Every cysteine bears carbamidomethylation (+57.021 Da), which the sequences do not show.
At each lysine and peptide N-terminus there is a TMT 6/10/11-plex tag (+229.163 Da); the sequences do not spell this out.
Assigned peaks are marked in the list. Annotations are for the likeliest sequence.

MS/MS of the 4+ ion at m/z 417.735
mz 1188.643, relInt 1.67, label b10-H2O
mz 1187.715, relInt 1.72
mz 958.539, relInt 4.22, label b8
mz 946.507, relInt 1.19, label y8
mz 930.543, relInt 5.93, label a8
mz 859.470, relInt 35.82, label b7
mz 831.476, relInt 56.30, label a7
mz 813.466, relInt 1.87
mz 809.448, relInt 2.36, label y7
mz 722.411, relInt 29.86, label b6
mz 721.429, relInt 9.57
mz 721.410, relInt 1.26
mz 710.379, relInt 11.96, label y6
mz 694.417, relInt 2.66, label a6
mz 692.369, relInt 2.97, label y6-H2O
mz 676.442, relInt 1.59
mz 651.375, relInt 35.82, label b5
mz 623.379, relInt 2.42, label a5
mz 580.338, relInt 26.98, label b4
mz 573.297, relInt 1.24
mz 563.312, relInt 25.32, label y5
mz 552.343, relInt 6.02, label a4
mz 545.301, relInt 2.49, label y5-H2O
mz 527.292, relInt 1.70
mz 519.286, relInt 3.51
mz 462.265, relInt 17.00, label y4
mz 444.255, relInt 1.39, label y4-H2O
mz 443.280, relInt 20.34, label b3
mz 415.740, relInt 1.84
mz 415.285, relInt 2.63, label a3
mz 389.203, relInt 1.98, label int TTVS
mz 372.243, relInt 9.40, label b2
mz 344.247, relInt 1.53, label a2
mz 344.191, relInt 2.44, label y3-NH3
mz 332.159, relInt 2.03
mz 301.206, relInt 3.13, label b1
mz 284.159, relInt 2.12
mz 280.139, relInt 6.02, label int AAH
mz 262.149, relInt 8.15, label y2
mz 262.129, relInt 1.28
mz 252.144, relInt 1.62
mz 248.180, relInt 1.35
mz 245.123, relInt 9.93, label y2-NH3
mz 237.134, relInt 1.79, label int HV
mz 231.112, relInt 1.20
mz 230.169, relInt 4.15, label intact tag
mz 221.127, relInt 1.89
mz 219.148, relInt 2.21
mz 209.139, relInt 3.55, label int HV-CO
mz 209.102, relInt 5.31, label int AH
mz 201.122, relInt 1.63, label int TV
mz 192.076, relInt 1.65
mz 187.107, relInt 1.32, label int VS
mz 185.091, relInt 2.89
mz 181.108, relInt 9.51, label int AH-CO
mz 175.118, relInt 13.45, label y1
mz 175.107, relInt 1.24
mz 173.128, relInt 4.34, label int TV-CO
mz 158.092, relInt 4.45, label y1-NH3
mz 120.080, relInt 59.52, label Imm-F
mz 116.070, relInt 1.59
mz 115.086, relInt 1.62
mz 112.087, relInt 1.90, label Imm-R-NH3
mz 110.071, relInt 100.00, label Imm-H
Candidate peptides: {"AAAHAAHVFTTVSR": 0.99}
Elemental formula: C71[13C]4H119N22[15N]O20 | Theoretical neutral mass: 1666.9106 Da | Source protein: Glycogen [starch] synthase (NEMVEDRAFT_v1g164483, A7RZD4) | Species: Nematostella vectensis | Observed mass: 1666.911 Da

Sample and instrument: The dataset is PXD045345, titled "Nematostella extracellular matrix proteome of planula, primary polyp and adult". The biological material was derived from Nematostella vectensis. Sample details: material: decellularized mesoglea (extracellular matrix). Proteins were proteolysed with trypsin. Instrument of acquisition: Q Exactive.